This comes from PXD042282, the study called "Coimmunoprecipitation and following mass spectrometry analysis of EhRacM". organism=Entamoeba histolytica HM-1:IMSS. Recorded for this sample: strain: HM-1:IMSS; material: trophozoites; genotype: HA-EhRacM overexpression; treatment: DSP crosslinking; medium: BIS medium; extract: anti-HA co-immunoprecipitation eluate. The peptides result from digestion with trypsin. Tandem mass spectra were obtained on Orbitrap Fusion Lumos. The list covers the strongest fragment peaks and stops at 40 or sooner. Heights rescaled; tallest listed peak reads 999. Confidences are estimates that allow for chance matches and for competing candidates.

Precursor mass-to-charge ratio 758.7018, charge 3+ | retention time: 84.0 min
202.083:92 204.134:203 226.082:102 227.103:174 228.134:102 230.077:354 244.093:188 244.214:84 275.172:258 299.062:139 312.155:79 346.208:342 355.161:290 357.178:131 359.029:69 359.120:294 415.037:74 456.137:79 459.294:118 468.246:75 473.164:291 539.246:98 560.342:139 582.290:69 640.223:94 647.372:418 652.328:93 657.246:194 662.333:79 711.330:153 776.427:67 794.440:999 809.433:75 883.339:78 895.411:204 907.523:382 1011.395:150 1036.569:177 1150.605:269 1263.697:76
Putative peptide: NDENPSPEQLNEIFSTIAAGK (near certain, 99%)
PTMs: none
Backbone bonds with an ion: 16 of 20
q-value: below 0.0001
Protein: Calponin homology domain protein, putative (EHI_199000, C4LWU6)
Protein positions: 558-578
Taxon: Entamoeba histolytica
Precursor neutral mass: 2273.084 Da
What each peak is: 204.134 y2; 275.172 y3; 346.208 y4; 459.294 y5; 560.342 y6; 647.372 y7; 794.440 y8; 907.523 y9; 1036.569 y10; 1150.605 y11; 1263.697 y12; 809.433 y15²⁺; 230.077 b2; 359.120 b3; 473.164 b4; 657.246 b6; 883.339 b8; 1011.395 b9; 776.427 y8-H2O; 456.137 b4-NH3; 640.223 b6-NH3; 202.083 a2; 226.082 EN-H2O internal; 227.103 PE internal; 228.134 LN internal; 244.093 EN internal; 355.161 PEQ internal; 357.178 LNE internal; 468.246 PEQL internal; 539.246 PSPEQ internal; 582.290 PEQLN internal; 652.328 PSPEQL internal; 711.330 PEQLNE internal